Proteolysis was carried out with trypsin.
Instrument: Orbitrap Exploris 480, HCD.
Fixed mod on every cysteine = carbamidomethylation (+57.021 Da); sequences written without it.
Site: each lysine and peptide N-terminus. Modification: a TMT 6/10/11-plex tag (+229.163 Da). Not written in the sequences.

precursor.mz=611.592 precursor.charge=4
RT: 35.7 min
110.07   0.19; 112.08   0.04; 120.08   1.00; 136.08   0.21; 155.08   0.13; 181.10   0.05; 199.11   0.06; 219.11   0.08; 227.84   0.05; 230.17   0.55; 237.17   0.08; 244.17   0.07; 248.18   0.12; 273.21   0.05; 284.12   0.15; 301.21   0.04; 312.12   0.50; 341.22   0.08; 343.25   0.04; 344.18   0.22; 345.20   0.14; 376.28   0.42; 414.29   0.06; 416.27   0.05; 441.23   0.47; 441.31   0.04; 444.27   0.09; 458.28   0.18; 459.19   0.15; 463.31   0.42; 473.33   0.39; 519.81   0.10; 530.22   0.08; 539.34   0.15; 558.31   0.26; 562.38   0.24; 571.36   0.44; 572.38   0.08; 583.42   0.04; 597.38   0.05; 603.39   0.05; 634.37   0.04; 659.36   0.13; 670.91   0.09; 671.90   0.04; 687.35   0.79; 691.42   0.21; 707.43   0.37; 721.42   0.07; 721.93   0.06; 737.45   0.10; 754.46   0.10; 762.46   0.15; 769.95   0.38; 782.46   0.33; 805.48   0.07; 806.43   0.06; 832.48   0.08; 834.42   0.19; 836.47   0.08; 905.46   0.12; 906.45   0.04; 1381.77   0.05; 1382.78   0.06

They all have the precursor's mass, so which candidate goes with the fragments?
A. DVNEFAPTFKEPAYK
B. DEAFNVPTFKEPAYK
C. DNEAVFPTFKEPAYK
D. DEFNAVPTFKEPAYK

Answer: A
b and y ions matched to peaks: 14 for A, 9 for B, 9 for C and 9 for D.

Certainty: 99%
Fragment ions: 120.08 = imm F | 136.08 = imm Y | 230.17 = tag ion | 345.20 = b1 | 376.28 = y1 | 416.27 = a2 | 444.27 = b2 | 539.34 = y2 | 558.31 = b3 | 634.37 = internal FKE | 659.36 = a4 | 670.91 = y7^2 | 687.35 = b4 | 707.43 = y4 | 721.42 = y8^2 | 769.95 = y9^2 | 805.48 = y10^2 | 806.43 = a5 | 832.48 = internal PTFKE | 834.42 = b5 | 836.47 = y5 | 905.46 = b6